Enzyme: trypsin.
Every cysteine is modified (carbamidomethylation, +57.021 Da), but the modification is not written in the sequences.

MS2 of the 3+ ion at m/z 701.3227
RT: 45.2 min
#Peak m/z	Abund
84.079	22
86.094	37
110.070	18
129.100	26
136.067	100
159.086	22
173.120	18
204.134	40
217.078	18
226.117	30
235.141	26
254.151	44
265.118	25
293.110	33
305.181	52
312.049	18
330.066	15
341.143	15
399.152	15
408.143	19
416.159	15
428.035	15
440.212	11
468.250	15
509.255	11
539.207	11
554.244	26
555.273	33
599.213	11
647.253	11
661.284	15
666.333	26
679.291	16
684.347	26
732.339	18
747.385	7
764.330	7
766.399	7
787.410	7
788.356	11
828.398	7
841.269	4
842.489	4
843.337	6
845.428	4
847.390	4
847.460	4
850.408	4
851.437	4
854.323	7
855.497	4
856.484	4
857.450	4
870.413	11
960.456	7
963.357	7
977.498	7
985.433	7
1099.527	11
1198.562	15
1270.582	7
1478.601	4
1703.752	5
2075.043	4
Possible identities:
1. ATVYEDPQVNDWESYTGK | almost certain, 99%
Monoisotopic mass: 2100.9276 Da; Error: +8.9 ppm; Matched intensity: 43%; Bond coverage: 9 of 17; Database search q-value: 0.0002; Stretches of unproven order: A1-D6, P7-Q8, V9-N10, G17-K18
Labelled peaks:
84.08  K-NH3 immonium
129.10  y(1)-H2O
204.13  y(2)
226.12  y(4)-NH3^2
254.15  b(3)-H2O
305.18  y(3)
341.14  DPQ internal
408.14  YED internal
416.16  NDW internal
440.21  DPQV internal
468.25  y(4)
555.27  y(5)
661.28  b(6)-H2O
666.33  y(6)-H2O
679.29  b(6)
684.35  y(6)
870.41  y(7)
985.43  y(8)
1099.53  b(10)-H2O
1198.56  y(10)